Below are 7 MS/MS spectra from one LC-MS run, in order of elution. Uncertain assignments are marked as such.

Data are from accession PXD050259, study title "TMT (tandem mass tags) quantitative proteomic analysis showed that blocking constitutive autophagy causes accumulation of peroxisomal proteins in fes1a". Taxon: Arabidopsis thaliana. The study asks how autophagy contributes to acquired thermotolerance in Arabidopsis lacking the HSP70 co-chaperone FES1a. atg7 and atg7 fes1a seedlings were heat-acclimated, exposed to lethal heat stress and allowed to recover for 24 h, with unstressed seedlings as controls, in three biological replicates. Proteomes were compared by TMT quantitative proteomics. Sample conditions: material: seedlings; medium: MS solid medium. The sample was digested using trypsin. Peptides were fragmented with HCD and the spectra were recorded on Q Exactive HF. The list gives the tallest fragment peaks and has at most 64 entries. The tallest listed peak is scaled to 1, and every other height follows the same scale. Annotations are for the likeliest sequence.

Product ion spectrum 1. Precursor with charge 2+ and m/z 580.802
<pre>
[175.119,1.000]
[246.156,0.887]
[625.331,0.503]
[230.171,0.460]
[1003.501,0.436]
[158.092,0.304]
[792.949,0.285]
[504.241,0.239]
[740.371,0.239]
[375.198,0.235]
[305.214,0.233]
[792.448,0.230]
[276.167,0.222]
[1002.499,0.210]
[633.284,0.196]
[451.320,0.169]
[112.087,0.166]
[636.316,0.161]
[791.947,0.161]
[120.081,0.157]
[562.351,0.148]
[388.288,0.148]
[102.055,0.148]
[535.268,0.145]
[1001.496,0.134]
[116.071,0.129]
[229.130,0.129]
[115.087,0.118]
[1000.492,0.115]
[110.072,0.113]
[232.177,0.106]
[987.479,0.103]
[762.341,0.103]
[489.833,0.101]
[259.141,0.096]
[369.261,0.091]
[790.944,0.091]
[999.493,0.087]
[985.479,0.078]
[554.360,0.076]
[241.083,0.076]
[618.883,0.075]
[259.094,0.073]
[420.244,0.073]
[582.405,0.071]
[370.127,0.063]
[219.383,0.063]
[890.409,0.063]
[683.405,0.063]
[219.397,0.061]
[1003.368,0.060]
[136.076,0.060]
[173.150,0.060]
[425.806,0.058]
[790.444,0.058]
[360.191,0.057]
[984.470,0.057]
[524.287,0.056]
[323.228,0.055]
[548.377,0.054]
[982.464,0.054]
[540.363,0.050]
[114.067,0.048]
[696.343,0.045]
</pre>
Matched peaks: y1 +R at 175.119 | y2 +T at 276.167 | y4 +FT at 524.287 | y5 +T at 625.331 | b1 +(+304.21)-D at 420.244 | b2 +D at 535.268 | b3 +T at 636.316 | b6 +FTT at 985.479 | y1-NH3 at 158.092 | y2-NH3 at 259.141 | y3-NH3 at 360.191 | immonium R-NH3 at 112.087 | immonium F at 120.081 | cleaved tag at 305.214
Proposed peptide: (+304.21)-DDTFTTR with an M+1 precursor
Conf.: 95%
Other candidates: none found
Modified residues: a TMTpro tag on the N-terminus
Theoretical neutral mass: 1158.5842 Da

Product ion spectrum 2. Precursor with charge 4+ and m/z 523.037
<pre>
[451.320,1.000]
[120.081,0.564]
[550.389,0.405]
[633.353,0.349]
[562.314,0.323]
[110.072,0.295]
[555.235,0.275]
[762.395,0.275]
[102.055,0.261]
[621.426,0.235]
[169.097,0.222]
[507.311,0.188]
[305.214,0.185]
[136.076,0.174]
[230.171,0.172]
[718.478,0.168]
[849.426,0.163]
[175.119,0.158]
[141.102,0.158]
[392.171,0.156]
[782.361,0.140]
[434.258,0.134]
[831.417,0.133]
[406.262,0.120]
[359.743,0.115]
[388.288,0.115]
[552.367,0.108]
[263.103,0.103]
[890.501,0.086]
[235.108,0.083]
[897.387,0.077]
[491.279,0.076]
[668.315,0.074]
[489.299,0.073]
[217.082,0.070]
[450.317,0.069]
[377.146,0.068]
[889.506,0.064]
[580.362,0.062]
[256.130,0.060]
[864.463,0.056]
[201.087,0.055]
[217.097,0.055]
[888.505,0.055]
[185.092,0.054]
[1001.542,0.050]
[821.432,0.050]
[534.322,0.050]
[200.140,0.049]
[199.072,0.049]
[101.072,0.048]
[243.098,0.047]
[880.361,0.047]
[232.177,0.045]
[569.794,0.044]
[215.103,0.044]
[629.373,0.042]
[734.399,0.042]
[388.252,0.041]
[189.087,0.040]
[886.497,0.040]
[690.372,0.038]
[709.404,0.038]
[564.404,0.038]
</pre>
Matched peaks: y1 +K(+304.21) at 451.320 | y2 +E at 580.362 | y3 +E at 709.404 | b1 +(+304.21)-T at 406.262 | b2 +T at 507.311 | b5 +IED at 864.463 | b7(2+) +HH at 569.794 | b9(2+) +LQ at 690.372 | b2-H2O at 489.299 | immonium Q at 101.072 | immonium E at 102.055 | immonium H at 110.072 | cleaved tag at 305.214
Proposed peptide: (+304.21)-TTIEDHHLQEEK(+304.21) with an M+1 precursor
Conf.: 99%
Other candidates: none found
Modified residues: a TMTpro tag on the N-terminus and a TMTpro tag on K12
Theoretical neutral mass: 2087.1144 Da

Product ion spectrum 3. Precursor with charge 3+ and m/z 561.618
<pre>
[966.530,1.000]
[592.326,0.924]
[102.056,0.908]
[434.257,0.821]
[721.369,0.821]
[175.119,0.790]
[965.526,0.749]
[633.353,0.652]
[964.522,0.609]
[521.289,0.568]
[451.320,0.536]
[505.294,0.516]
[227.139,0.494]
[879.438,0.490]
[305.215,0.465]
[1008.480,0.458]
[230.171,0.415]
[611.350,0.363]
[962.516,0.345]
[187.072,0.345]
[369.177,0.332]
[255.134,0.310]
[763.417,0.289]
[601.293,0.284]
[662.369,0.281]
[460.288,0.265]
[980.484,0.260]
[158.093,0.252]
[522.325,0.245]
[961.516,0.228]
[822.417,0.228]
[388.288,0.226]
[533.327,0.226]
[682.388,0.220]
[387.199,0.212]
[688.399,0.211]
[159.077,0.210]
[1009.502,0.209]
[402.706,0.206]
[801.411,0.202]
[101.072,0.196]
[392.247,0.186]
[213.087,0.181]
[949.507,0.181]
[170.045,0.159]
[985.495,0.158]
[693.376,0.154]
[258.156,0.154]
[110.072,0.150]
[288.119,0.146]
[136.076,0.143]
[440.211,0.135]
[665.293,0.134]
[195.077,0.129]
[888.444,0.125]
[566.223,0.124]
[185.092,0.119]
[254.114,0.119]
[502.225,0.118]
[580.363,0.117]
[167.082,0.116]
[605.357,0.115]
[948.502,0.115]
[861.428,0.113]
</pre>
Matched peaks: y1 +R at 175.119 | y4 +DEM(+15.99) at 566.223 | y5 +V at 665.293 | b1 +(+304.21)-E at 434.257 | b2 +A at 505.294 | b3 +Q at 633.353 | y1-NH3 at 158.093 | y2-CH4SO at 258.156 | y3-CH4SO at 387.199 | y4-CH4SO at 502.225 | y5-CH4SO at 601.293 | y7-CH4SO at 801.411 | y8-CH4SO at 888.444 | y9-CH4SO at 985.495 | a3 at 605.357 | immonium Q at 101.072 | immonium E at 102.056 | cleaved tag at 305.215
Proposed peptide: (+304.21)-EAQPSSIVDEM(+15.99)R with an M+1 precursor
Conf.: 99%
Other candidates: none found
Modified residues: a TMTpro tag on the N-terminus and oxidation on M11
Theoretical neutral mass: 1680.8313 Da

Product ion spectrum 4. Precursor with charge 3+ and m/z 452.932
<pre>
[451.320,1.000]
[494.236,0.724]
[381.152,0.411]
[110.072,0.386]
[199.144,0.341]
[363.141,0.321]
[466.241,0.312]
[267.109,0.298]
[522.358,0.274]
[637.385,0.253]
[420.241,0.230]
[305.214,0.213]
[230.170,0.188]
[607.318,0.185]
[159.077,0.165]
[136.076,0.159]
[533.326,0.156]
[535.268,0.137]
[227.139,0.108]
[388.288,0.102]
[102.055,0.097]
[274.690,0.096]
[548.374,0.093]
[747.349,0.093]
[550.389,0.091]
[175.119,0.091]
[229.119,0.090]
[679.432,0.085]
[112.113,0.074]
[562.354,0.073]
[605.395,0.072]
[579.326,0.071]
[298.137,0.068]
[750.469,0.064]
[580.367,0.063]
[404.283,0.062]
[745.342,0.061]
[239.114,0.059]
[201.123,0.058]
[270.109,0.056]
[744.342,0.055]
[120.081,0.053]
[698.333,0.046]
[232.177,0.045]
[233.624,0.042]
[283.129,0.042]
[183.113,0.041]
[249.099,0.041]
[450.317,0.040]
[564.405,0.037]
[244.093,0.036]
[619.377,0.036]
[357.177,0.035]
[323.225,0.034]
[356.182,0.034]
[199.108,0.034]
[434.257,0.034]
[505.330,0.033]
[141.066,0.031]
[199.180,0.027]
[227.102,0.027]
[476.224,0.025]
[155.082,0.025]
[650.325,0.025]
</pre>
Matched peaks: y1 +K(+304.21) at 451.320 | y2 +A at 522.358 | y3 +D at 637.385 | y4 +I at 750.469 | b2 +HE at 267.109 | b3 +N at 381.152 | b4 +I at 494.236 | b5 +I at 607.318 | y2-NH3 at 505.330 | y3-H2O at 619.377 | b2-H2O at 249.099 | b3-H2O at 363.141 | b4-H2O at 476.224 | a2 at 239.114 | a4 at 466.241 | a5 at 579.326 | int ID-CO at 201.123 | int ID at 229.119 | int EN at 244.093 | int ENI at 357.177 | immonium E at 102.055 | immonium H at 110.072 | cleaved tag at 305.214
Proposed peptide: HENIIIDAK(+304.21)
Conf.: 99%
Other candidates: none found
Modified residues: a TMTpro tag on K9
Theoretical neutral mass: 1355.7734 Da

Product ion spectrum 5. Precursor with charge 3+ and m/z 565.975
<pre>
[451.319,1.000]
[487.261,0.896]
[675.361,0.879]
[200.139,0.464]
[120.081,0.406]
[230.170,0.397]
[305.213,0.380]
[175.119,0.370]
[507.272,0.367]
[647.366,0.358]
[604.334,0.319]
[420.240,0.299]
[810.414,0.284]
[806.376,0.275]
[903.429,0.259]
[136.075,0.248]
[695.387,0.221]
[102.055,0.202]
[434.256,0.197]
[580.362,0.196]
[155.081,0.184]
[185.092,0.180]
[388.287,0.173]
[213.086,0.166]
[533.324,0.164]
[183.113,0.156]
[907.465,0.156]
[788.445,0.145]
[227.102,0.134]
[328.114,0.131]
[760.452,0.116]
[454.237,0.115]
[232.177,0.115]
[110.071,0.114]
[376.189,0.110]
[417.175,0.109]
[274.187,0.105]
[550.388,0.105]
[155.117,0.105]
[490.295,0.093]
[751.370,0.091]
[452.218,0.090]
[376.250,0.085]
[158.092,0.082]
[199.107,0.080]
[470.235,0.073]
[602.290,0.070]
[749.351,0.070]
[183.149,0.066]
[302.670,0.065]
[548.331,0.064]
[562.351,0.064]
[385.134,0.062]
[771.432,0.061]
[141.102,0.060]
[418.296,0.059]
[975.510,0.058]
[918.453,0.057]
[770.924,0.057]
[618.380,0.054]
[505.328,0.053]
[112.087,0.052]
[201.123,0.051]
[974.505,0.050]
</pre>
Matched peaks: y1 +K(+304.21) at 451.319 | y2 +E at 580.362 | y3 +D at 695.387 | y4 +D at 810.414 | y5 +P at 907.465 | y5(2+) at 454.237 | b1 +(+304.21)-D at 420.240 | b2 +S at 507.272 | b4 +PA at 675.361 | b5 +I at 788.445 | y2-H2O at 562.351 | a4 at 647.366 | a5 at 760.452 | int PDD at 328.114 | immonium E at 102.055 | cleaved tag at 305.213
Proposed peptide: (+304.21)-DSPAIPDDEK(+304.21) with an M+1 precursor
Conf.: 99%
Other candidates: none found
Modified residues: a TMTpro tag on the N-terminus and a TMTpro tag on K10
Theoretical neutral mass: 1693.9020 Da

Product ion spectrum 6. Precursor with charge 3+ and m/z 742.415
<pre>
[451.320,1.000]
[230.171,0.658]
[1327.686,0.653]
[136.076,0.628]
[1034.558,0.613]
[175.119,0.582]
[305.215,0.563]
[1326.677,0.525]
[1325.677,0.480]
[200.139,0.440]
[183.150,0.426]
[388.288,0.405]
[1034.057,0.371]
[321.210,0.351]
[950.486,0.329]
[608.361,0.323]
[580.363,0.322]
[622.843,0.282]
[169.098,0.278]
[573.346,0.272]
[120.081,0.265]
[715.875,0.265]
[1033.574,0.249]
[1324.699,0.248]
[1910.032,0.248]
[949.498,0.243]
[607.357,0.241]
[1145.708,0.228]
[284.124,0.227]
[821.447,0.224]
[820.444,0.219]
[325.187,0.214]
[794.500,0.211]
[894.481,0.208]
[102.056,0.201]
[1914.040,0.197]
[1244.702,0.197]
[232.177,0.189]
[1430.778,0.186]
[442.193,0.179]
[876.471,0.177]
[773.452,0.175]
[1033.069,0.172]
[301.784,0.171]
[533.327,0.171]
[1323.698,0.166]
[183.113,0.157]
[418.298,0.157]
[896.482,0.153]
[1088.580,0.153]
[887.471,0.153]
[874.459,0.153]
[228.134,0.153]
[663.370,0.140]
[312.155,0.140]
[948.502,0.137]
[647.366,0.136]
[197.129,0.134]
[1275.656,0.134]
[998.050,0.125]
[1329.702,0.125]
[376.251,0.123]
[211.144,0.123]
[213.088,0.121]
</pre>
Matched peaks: y1 +K(+304.21) at 451.320 | y2 +E at 580.363 | y4 +TL at 794.500 | b8 at 1244.702 | b8(2+) at 622.843 | b10(2+) +AD at 715.875 | b13(2+) +TLE at 887.471 | b4-NH3 at 773.452 | immonium E at 102.056 | cleaved tag at 305.215
Proposed peptide: (+304.21)-SLERPELDADTLEK(+304.21) with an M+1 precursor
Conf.: 40%
Other candidates: none found

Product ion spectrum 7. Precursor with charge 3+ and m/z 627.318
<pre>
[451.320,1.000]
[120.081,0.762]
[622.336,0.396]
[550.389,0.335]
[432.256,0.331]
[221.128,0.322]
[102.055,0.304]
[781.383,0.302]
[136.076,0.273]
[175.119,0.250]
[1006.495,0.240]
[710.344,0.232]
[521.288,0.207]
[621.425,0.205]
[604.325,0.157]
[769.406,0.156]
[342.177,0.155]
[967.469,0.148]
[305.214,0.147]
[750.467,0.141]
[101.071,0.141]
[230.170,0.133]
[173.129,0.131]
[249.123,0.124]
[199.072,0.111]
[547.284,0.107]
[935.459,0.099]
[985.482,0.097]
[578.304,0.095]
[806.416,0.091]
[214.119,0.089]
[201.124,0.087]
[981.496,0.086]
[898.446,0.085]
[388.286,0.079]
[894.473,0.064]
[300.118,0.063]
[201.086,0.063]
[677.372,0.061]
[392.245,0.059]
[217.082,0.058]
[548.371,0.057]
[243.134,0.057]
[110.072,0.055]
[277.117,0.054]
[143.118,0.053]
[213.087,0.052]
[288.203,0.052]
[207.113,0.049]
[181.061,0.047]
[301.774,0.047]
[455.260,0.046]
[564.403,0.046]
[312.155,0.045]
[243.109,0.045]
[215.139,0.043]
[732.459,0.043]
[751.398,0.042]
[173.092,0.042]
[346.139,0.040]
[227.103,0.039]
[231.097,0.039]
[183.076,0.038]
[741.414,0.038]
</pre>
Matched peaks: y1 +R at 175.119 | y4 +GTV at 432.256 | y5 +D at 547.284 | y6 +Y at 710.344 | y7 +A at 781.383 | y8 +L at 894.473 | y9 +S at 981.496 | b1 +(+304.21)-S at 392.245 | b2 +E at 521.288 | b3 +T at 622.336 | b4 +F at 769.406 | b5 +E at 898.446 | b6 +S at 985.482 | b3-H2O at 604.325 | b4-H2O at 751.398 | b6-H2O at 967.469 | a4 at 741.414 | int SL-CO at 173.129 | int ES-H2O at 199.072 | int SL at 201.124 | int ET-H2O at 213.087 | int ES at 217.082 | int TF-CO at 221.128 | int ET at 231.097 | int TF at 249.123 | int FE at 277.117 | immonium E at 102.055 | immonium F at 120.081 | immonium Y at 136.076 | cleaved tag at 305.214
Proposed peptide: (+304.21)-SETFESLAYDGTVR with an M+1 precursor
Conf.: 99%
Other candidates: none found
Modified residues: a TMTpro tag on the N-terminus
Theoretical neutral mass: 1877.9332 Da